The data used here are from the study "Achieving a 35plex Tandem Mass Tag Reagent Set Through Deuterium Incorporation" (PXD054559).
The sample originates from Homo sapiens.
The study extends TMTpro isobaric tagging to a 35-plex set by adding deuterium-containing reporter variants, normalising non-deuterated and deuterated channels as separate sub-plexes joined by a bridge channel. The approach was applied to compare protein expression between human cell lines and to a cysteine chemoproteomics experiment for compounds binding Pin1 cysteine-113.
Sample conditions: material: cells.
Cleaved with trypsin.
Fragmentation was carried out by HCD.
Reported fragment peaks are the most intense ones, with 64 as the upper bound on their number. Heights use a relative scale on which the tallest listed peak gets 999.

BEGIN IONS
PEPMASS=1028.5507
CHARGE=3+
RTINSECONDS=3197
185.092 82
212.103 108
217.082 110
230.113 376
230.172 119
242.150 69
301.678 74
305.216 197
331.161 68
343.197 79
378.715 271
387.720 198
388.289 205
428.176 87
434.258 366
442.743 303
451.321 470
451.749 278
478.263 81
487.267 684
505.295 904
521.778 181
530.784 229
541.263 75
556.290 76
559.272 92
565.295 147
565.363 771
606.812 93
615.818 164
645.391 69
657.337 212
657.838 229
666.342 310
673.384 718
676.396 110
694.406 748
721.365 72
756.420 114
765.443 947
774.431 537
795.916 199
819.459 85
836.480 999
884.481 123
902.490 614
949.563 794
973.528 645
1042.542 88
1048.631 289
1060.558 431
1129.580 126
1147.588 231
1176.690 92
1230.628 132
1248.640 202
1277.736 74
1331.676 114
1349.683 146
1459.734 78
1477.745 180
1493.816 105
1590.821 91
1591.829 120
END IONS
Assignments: 451.321: y1, 565.363: y2, 694.406: y3, 765.443: y4, 836.480: y5, 949.563: y6, 1048.631: y7, 1176.690: y8, 1277.736: y9, 1493.816: y11, 434.258: b1, 505.295: b2, 673.384: b4, 774.431: b5, 902.490: b6, 973.528: b7, 1060.558: b8, 1147.588: b9, 1248.640: b10, 1349.683: b11, 1477.745: b12, 1590.821: b13, 676.396: y3-18, 819.459: y5-17, 756.420: b5-18, 884.481: b6-18, 1042.542: b8-18, 1129.580: b9-18, 1230.628: b10-18, 1331.676: b11-18, 1459.734: b12-18, 645.391: a4, 212.103: int(TQ-18), 217.082: int(TD), 230.113: int(TQ), 242.150: int(QL), 331.161: int(TTQ), 343.197: int(TQL), 305.216: intact tag, 1591.829: b13 isotope
Ranking:
1. (tmtpro)-EAPATQASSTTQLTDTQVLAAENK(tmtpro) (prob. 99%)
Mods: a TMTpro tag on the N-terminus and a TMTpro tag on K24
Calculated mass: 3082.6279 Da
Precursor error: +0.8 ppm
Bond coverage: 21 of 23
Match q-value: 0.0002
From protein: Melanoma-associated antigen D2 (MAGED2, Q9UNF1)
Protein positions: 77-100
Organism: Homo sapiens